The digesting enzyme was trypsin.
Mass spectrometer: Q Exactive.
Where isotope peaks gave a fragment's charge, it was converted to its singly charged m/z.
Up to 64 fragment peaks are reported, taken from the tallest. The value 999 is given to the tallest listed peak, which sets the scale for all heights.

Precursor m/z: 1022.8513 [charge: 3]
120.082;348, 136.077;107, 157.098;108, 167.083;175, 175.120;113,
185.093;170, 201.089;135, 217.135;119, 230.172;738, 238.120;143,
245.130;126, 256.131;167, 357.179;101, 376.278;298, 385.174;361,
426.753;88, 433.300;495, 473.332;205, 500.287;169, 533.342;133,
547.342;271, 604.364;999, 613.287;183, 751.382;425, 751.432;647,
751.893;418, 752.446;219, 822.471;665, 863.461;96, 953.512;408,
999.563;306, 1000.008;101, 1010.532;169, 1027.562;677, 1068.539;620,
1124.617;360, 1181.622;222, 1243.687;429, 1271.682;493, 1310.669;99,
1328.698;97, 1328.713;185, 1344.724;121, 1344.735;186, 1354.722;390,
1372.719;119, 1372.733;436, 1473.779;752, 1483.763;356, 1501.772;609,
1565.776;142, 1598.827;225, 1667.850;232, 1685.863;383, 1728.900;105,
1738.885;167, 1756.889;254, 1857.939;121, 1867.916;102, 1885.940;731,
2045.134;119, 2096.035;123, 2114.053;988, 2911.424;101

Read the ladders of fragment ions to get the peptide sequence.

The neutral mass calculated from the precursor m/z 1022.8513 and charge 3+ is 3065.532 Da.

For the y series, read from the C-terminus and start from water plus a proton (19.018):
y1 376.278: +357.260 = K(+229.16)
y2 433.300: +57.022 = G
y3 547.342: +114.042 = N
y4 604.364: +57.022 = G
y5 751.432: +147.068 = F
y6 822.471: +71.039 = A
y7 953.512: +131.041 = M
y8 1068.539: +115.027 = D
y9 1181.622: +113.083 = L/I
y10 1310.669: +129.047 = E
y? 1565.776: +255.107 = an unread stretch
Difference between MH+ and the last y ion: 1500.76 = an unread stretch

b series | from N-terminus | start H+ (1.007):
b2 533.342: +532.335 = tentatively F + R, after taking off the terminal +229.16, order unknown
b? 1027.562: +494.220 = an unread stretch
b? 1124.617: +97.055 = P
b? 1271.682: +147.065 = F
b? 1372.719: +101.037 = T
b? 1501.772: +129.053 = E
b? 1598.827: +97.055 = P
b? 1685.863: +87.036 = S
b? 1756.889: +71.026 = A
b? 1885.940: +129.051 = E
b? 2114.053: +228.113 = tentatively D + L/I, or E + V, or M + P, order unknown

So far the sequence reads (532.335 Da)(494.220 Da)PFTEPSAELDMAFGNGK(tmt), with masses in place of the unread parts. I and L are not distinguished.

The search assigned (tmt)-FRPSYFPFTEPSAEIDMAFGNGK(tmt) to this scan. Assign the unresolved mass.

(tmt)-FR weighs 532.332, for the gap of 532.335.
PSYF weighs 494.217, for the gap of 494.220.
Peptide mass: 3065.536 Da (calculated).

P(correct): 0.99
Fragment annotation: 120.08: imm F, 136.08: imm Y, 157.10: internal PS-CO, 167.08: internal PS-H2O, 185.09: internal PS, 201.09: internal AE, 217.14: internal FP-CO, 230.17: tag ion, 238.12: internal PSA-H2O, 245.13: internal FP, 256.13: internal PSA, 376.28: y1, 385.17: internal EPSA, 433.30: y2, 533.34: b2, 547.34: y3, 604.36: y4, 613.29: internal PSAEID, 751.43: y5, 822.47: y6, 863.46: b5-NH3, 953.51: y7, 999.56: a6, 1000.01: b15²⁺, 1010.53: b6-NH3, 1027.56: b6, 1068.54: y8, 1124.62: b7, 1181.62: y9, 1243.69: a8, 1271.68: b8, 1310.67: y10, 1344.74: a9, 1354.72: b9-H2O, 1372.72: b9, 1473.78: a10, 1483.76: b10-H2O, 1501.77: b10, 1565.78: y13, 1598.83: b11, 1667.85: b12-H2O, 1685.86: b12, 1728.90: a13, 1738.89: b13-H2O, 1756.89: b13, 1857.94: a14, 1867.92: b14-H2O, 1885.94: b14, 2096.04: b16-H2O, 2114.05: b16